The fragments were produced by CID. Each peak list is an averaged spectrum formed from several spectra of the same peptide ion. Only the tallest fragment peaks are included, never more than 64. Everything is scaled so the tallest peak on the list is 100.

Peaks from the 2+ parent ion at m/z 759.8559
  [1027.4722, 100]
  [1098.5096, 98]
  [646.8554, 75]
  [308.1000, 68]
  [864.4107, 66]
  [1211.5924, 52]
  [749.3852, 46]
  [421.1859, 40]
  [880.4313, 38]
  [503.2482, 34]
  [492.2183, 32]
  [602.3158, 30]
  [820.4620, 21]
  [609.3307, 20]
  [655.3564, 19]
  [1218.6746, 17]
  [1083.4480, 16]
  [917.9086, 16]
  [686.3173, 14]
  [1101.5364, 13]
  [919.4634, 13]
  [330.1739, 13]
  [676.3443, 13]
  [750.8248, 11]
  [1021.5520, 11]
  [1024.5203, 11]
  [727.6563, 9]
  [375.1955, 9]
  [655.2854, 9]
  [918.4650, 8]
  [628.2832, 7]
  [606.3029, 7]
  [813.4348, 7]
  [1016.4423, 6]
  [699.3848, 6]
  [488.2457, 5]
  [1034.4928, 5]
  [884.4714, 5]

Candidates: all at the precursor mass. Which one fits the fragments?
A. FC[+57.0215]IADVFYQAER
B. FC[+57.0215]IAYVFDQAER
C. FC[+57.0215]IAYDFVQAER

C, i.e. FC[+57.0215]IAYDFVQAER. b and y ions matched: 11 for A, 13 for B and 15 for C.

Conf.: 99%
Ion assignments: y3+ at 375.1955, y4+ at 503.2482, y5+ at 602.3158, y6+ at 749.3852, y7+ at 864.4107, y8+ at 1027.4722, y9+ at 1098.5096, y10+ at 1211.5924, y10++ at 606.3029, y11++ at 686.3173, b2+ at 308.1000, b3+ at 421.1859, b4+ at 492.2183, b5+ at 655.2854, b8+ at 1016.4423